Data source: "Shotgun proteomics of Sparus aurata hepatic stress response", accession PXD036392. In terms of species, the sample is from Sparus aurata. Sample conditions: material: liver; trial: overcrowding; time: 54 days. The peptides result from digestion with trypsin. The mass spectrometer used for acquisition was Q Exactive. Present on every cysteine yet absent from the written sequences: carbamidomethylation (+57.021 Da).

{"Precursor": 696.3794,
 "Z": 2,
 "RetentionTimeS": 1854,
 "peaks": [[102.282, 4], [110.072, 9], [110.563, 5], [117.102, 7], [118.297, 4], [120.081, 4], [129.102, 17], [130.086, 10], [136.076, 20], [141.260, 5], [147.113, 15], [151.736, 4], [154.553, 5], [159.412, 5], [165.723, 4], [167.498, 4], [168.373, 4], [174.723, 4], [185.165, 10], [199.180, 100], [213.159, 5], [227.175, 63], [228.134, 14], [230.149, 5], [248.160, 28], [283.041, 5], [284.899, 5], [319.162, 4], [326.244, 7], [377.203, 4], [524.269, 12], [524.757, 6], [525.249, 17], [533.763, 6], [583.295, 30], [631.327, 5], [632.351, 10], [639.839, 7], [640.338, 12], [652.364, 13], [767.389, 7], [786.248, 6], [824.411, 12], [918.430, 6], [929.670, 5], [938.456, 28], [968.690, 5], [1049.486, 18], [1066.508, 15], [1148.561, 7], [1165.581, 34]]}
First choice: IIVQNGDKFETK
How sure: 0.99
Not ruled out: -
Formula: C62H102N16O20 | Intensity explained: 78% | Source protein: Cellular retinoic acid-binding protein 1 (RBP2, A0A185NW17) | Location: 42-53 | Protein's organism: Sparus aurata | Residues whose order the peaks leave open: none
Annotated peaks: 147.113 (y_1+); 248.160 (y_2+); 377.203 (y_3+); 524.269 (y_4+); 652.364 (y_5+); 767.389 (y_6+); 824.411 (y_7+); 938.456 (y_8+); 1066.508 (y_9+); 533.763 (y_9++); 1165.581 (y_10+); 583.295 (y_10++); 639.839 (y_11++); 227.175 (b_2+); 326.244 (b_3+); 129.102 (y_1-H2O+); 130.086 (y_1-NH3+); 230.149 (y_2-H2O+); 1049.486 (y_9-NH3+); 524.757 (y_9-H2O++); 525.249 (y_9-NH3++); 1148.561 (y_10-NH3+); 631.327 (y_11-NH3++); 199.180 (a_2+); 185.165 (int(IV-CO)); 213.159 (int(IV)); 228.134 (int(VQ)); 120.081 (immonium F)